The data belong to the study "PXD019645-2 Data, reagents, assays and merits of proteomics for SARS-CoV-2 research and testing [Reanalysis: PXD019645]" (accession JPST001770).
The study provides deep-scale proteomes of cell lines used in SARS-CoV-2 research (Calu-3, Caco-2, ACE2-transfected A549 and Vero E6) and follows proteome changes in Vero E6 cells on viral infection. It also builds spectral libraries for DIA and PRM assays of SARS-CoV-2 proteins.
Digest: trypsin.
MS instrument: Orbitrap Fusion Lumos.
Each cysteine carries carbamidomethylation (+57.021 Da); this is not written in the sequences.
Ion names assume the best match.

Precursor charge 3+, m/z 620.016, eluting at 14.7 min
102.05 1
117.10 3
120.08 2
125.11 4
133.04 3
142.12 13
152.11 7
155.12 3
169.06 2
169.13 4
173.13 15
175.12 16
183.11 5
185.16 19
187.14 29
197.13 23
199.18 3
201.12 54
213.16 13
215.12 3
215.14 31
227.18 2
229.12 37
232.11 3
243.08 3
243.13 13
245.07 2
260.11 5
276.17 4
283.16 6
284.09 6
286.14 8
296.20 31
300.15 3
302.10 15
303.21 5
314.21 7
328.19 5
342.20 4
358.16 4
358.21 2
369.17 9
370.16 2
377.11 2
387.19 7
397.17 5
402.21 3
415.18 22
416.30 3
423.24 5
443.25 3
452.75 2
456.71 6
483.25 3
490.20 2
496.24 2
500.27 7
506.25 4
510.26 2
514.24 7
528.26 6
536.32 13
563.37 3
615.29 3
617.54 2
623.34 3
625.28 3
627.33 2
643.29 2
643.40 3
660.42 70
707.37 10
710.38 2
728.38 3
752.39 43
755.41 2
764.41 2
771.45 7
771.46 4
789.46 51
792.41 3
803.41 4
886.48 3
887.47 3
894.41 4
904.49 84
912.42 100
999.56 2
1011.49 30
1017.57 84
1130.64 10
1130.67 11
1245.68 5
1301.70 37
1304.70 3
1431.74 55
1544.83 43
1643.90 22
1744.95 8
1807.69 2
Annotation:
| m/z | ion |
|---|---|
| 102.05 | imm(E) |
| 120.08 | imm(F) |
| 173.13 | int TV-CO |
| 175.12 | y1 |
| 183.11 | int TV-H2O |
| 185.16 | int VL-CO |
| 187.14 | a2 |
| 197.13 | b2-H2O |
| 199.18 | int IL-CO |
| 201.12 | int TV |
| 213.16 | int VL |
| 215.14 | b2 |
| 227.18 | int IL |
| 229.12 | int DI |
| 243.13 | int LE |
| 245.07 | int DE |
| 284.09 | int EGD-H2O |
| 286.14 | int GDI |
| 296.20 | b3-H2O |
| 300.15 | int LEG |
| 302.10 | int EGD |
| 303.21 | y2 |
| 314.21 | b3 |
| 342.20 | int VLE |
| 358.16 | int LDE |
| 358.21 | int PFL |
| 415.18 | int LEGD |
| 416.30 | y3 |
| 443.25 | int TVLE |
| 452.75 | y7^2 |
| 563.37 | y4 |
| 623.34 | y10^2 |
| 660.42 | y5 |
| 707.37 | y12-H2O^2 |
| 710.38 | b7-H2O |
| 728.38 | b7 |
| 764.41 | y13-NH3^2 |
| 771.45 | y6-H2O |
| 789.46 | y6 |
| 886.48 | y7-H2O |
| 887.47 | y7-H2O isotope |
| 904.49 | y7 |
| 999.56 | y8-H2O |
| 1017.57 | y8 |
| 1130.67 | y9 |
| 1245.68 | y10 |
| 1431.74 | y12 |
| 1544.83 | y13 |
| 1643.90 | y14 |
| 1744.95 | y15 |
First choice: LTVLEGDILDEPFLKR
Estimated confidence: 99%
PTMs: none
Molecular formula: C85H140N20O26
Theoretical neutral mass: 1857.0248 Da
Explained intensity: 67%
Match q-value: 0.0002